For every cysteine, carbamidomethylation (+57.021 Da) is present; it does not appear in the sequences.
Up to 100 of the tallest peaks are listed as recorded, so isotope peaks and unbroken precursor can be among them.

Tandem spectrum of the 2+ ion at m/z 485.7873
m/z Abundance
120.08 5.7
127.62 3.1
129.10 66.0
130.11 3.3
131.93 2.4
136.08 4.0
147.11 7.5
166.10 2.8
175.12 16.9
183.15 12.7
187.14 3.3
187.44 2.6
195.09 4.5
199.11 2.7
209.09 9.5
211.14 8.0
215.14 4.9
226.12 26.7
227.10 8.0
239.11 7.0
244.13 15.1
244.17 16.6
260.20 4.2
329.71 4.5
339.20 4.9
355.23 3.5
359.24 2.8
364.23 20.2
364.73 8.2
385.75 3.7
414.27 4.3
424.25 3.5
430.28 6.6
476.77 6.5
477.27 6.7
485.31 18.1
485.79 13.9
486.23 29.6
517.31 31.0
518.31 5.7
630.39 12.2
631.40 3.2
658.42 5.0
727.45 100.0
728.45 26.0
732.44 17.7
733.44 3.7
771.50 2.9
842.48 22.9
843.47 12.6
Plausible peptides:
  KDPLSALAR (0.99)
Intensity explained: 59% | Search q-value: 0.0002 | Organism: Homo sapiens | Precursor neutral mass: 969.560 Da | Stretches of unproven order: L7-A8
Fragment matches: 175.12: y(1), 183.15: internal PL-CO, 211.14: internal PL, 226.12: b(2)-H2O, 227.10: b(2)-NH3, 244.13: b(2), 355.23: y(7)-H2O^2, 359.24: y(3), 364.23: y(7)^2, 364.73: y(7)^2 M+1, 430.28: y(4), 477.27: p-NH3^2, 485.79: p^2, 517.31: y(5), 518.31: y(5) M+1, 630.39: y(6), 631.40: y(6) M+1, 727.45: y(7), 728.45: y(7) M+1, 842.48: y(8), 843.47: y(8) M+1

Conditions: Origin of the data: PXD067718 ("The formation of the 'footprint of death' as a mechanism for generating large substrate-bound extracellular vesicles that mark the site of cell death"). Sample: Homo sapiens. A431 cells treated with ABT-737 plus S63845; FOOD enriched in situ by PBS washes and trypsin/EDTA, lysed; SDS-PAGE, 10 bands per lane, in-gel trypsin digestion; nano-LC C18, Orbitrap Eclipse, positive DDA, HCD. enzyme=trypsin. Note that the data were acquired on Orbitrap Eclipse with HCD fragmentation.